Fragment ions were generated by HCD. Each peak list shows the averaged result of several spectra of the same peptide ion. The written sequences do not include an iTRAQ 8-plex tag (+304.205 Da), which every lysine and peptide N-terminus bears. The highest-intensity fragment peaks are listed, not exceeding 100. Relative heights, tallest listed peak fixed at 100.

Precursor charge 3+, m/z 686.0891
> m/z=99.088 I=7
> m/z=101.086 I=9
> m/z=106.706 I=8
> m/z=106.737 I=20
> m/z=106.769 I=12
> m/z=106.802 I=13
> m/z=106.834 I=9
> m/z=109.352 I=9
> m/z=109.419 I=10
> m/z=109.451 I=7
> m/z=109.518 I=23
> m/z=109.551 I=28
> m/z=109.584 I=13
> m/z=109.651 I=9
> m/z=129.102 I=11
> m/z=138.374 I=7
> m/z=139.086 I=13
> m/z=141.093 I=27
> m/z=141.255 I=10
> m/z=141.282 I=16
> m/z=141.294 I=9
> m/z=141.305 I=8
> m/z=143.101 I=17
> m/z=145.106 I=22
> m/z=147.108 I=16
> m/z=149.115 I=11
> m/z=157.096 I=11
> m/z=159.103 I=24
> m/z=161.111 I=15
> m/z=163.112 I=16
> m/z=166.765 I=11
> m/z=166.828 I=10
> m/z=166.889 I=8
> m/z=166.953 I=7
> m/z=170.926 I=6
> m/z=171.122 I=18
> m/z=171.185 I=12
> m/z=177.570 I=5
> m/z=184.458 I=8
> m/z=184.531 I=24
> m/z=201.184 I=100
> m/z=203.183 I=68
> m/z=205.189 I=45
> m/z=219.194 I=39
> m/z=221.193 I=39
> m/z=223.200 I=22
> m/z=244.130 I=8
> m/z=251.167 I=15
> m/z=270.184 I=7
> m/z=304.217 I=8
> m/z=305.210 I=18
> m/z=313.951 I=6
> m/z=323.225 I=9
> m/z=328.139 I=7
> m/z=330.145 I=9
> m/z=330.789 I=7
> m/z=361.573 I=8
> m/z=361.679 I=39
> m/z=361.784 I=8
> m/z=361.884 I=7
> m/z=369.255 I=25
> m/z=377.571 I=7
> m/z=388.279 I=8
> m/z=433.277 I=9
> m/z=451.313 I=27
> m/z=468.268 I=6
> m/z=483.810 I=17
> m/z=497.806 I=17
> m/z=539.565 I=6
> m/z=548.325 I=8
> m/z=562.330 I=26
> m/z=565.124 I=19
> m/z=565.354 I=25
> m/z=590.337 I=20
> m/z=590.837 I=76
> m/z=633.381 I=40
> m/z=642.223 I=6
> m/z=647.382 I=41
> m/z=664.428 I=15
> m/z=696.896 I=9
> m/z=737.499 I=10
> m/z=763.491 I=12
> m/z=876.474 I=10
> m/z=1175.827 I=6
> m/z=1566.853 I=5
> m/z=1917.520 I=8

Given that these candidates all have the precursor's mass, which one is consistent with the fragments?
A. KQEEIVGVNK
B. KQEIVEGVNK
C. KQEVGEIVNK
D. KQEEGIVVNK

Answer D: KQEEGIVVNK.

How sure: 99%
Identified fragments: 305.210: whole tag, 369.255: b1++, 433.277: b2++, 451.313: y1+, 497.806: b3++, 548.325: y2-NH3+, 562.330: b4++, 565.354: y2+, 590.837: b5++, 647.382: b6++, 664.428: y3+, 696.896: b7++, 737.499: b1+, 763.491: y4+